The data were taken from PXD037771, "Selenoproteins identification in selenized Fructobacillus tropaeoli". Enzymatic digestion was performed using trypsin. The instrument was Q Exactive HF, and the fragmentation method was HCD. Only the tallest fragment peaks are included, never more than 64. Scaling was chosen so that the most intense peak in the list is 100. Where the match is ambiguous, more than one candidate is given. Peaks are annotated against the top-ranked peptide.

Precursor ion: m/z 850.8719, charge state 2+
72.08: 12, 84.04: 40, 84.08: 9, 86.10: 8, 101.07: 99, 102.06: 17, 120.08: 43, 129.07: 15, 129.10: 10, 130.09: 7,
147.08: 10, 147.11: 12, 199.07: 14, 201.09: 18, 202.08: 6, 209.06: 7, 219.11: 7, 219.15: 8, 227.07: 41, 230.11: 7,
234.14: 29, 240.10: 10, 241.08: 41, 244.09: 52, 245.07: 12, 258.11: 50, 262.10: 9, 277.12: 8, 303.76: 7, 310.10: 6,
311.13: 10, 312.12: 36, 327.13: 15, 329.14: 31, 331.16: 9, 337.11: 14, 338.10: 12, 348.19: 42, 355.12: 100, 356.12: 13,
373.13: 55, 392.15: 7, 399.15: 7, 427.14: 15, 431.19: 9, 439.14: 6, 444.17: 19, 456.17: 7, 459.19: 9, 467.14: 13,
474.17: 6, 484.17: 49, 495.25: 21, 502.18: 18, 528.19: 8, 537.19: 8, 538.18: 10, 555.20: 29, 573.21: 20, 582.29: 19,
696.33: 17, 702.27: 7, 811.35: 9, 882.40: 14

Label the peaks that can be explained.
  72.08 imm V
  84.04 imm E-H2O
  84.08 imm K-NH3
  101.07 imm Q
  102.06 a1
  120.08 imm F
  129.10 y1-H2O
  130.09 y1-NH3
  147.11 y1
  201.09 int EA
  202.08 int NS
  219.11 int AF
  227.07 b2-H2O
  230.11 int QE-CO
  234.14 y2
  240.10 int QE-H2O
  244.09 int DQ
  245.07 b2
  258.11 int QE
  311.13 int QEA-H2O
  329.14 int QEA
  331.16 y3-NH3
  348.19 y3
  355.12 b3-H2O
  373.13 b3
  444.17 int DQEA
  484.17 b4-H2O
  495.25 y4
  502.18 b4
  555.20 b5-H2O
  573.21 b5
  582.29 y5
  696.33 y6
  702.27 b6-H2O
  811.35 y7
  882.40 y8

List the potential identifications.
EDQEAFVADNSFNSK (high)

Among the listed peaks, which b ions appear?
b2, b3, b4 and b5.